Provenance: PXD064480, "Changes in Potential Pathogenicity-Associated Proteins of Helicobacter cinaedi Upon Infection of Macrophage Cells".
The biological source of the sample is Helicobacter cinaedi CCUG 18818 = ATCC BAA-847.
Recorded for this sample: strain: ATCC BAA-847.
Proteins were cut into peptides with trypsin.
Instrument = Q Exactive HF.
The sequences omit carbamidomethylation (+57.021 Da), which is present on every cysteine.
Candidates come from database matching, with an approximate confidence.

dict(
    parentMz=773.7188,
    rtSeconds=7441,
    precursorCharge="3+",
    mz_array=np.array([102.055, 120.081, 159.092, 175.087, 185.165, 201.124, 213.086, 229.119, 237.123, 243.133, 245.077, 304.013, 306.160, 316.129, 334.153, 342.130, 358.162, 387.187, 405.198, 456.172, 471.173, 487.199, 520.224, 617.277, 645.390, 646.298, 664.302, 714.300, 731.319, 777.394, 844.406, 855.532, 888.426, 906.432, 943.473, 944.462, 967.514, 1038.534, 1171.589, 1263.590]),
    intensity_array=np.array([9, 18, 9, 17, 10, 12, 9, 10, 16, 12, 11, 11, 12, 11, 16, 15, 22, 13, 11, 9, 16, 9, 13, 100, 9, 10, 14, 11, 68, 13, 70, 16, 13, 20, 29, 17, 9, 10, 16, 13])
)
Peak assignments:
* 617.277 = y5
* 844.406 = y7
* 731.319 = y6
* 943.473 = y8
* 358.162 = int. IED
* 906.432 = b8
* 120.081 = imm. F
* 334.153 = b2
* 471.173 = int. PDEE
* 1171.589 = y10
* 342.130 = int. PDE
* 664.302 = b6
* 1263.590 = b11
* 520.224 = y4
* 777.394 = b7
* 888.426 = b8-18
* 387.187 = y3-18
* 243.133 = int. IE
* 306.160 = a2
* 201.124 = int. DL-28
* 245.077 = int. ED
* 714.300 = y6-17
* 405.198 = y3
* 646.298 = b6-18
* 229.119 = int. DL
* 213.086 = int. PD
* 456.172 = int. NPDE
* 159.092 = imm. W
* 102.055 = imm. E
Peptide: FWGSSVIEIEDLVINPDEEK [0.99]
Modifications: none
Calculated monoisotopic mass: 2318.1318 Da
Precursor mass error: +1.2 ppm
Backbone bonds with an ion: 12 of 19
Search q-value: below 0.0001
Measured neutral mass: 2318.135 Da